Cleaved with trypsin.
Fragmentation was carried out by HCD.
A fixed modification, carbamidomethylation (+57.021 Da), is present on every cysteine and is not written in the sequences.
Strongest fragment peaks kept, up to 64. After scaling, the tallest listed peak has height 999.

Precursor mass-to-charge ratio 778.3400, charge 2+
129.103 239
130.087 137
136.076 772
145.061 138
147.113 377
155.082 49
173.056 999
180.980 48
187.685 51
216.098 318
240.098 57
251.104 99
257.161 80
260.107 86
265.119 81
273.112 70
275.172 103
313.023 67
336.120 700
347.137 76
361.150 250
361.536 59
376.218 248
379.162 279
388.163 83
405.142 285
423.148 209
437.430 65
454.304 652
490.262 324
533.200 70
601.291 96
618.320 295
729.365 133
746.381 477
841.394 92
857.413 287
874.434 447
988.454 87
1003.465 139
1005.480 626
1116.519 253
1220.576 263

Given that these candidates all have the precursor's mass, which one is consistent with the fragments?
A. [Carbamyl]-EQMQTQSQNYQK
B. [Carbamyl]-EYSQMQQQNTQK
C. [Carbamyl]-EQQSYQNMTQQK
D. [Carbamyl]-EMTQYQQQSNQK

Selected: B, [Carbamyl]-EYSQMQQQNTQK.

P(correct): 90%
Fragment assignments: 173.056 (b1); 136.076 (immonium Y); 336.120 (b2); 1005.480 (y8); 746.381 (y6); 874.434 (y7); 147.113 (y1); 490.262 (y4); 216.098 (int(SQ)); 618.320 (y5); 857.413 (y7-NH3); 405.142 (b3-H2O); 379.162 (int(YSQ)); 1220.576 (y10); 1116.519 (y9-NH3); 361.150 (int(YSQ-H2O)); 376.218 (y3); 129.103 (y1-H2O); 423.148 (b3); 145.061 (a1); 130.087 (y1-NH3); 729.365 (y6-NH3); 275.172 (y2); 251.104 (int(YS)); 601.291 (y5-NH3); 988.454 (y8-NH3); 260.107 (int(QM)); 388.163 (int(QMQ)); 257.161 (y2-H2O); 347.137 (int(SQM)); 533.200 (b4-H2O)